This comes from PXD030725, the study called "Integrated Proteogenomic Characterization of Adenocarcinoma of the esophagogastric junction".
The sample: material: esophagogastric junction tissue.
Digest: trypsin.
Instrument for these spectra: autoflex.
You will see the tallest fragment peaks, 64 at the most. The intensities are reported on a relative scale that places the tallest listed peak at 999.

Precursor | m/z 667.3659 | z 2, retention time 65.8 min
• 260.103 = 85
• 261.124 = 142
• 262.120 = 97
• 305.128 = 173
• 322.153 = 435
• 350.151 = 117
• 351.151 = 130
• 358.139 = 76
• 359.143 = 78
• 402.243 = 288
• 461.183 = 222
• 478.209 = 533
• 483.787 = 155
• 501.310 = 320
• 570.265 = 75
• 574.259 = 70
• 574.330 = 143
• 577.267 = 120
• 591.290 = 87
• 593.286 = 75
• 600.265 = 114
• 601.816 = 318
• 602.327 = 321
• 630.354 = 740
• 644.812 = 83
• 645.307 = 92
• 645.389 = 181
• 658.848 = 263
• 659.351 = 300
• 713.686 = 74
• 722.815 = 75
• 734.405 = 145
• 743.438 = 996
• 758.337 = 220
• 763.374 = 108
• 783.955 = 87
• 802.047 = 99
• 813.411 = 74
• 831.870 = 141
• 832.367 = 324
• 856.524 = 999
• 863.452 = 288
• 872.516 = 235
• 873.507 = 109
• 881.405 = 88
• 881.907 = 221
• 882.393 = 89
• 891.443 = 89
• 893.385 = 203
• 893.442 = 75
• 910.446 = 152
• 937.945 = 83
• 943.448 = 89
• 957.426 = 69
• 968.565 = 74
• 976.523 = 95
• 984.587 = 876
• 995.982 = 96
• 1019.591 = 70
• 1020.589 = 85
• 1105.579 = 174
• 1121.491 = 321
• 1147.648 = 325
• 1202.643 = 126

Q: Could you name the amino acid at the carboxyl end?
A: R, that is, arginine.

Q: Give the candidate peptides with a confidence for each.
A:
#1 WYQLLEVQVR, probability 0.99

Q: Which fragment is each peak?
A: y7 = 856.524, y6 = 743.438, y8 = 984.587, y5 = 630.354, b3 = 478.209, a2 = 322.153, y9 = 1147.648, y4 = 501.310, precursor-NH3^2+i = 659.351, y3 = 402.243, precursor-NH3^2 = 658.848, b3-NH3 = 461.183, y8-H2O^2 = 483.787, y9^2 = 574.330, b2 = 350.151, b4 = 591.290, b4-NH3 = 574.259